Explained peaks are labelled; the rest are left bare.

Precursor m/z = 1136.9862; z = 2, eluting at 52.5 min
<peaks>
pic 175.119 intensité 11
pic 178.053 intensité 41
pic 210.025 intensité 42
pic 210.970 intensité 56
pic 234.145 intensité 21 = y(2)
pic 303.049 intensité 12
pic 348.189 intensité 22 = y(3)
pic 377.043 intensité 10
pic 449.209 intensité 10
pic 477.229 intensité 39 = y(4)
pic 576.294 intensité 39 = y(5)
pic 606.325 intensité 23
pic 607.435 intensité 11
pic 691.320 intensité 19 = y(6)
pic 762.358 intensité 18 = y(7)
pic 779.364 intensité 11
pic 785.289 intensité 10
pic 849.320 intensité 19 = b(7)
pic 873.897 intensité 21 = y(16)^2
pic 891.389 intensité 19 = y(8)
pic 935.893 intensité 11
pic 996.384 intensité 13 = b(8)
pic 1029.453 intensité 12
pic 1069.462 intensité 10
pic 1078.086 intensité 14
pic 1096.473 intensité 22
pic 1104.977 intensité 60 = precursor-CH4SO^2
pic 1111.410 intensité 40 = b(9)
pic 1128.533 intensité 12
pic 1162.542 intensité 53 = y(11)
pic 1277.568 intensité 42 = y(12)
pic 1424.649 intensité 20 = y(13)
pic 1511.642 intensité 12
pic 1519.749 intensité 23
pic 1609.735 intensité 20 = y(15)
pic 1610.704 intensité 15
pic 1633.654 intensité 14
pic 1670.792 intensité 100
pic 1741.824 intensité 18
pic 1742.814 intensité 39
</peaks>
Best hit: YDTM(ox)HGQFDGTIEADVENSK (99%)
Elemental formula: C95H141N25O38S
Calculated monoisotopic mass: 2271.9590 Da
Precursor mass error: -0.5 ppm
Cleavages seen: 12 of 19
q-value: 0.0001
Observed mass: 2271.958 Da
Stretches of unproven order: Y1-M4, G6-Q7, G10-I12, S19-K20

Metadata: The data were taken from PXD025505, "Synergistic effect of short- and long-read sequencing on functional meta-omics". Conditions of this sample: organism: human gut metagenome; material: feces; clinical group: healthy; extract: protein fraction from sequential DNA/RNA/protein extraction, in-gel tryptic digest. The sample was digested using trypsin. Mass spectrometer: Q Exactive HF.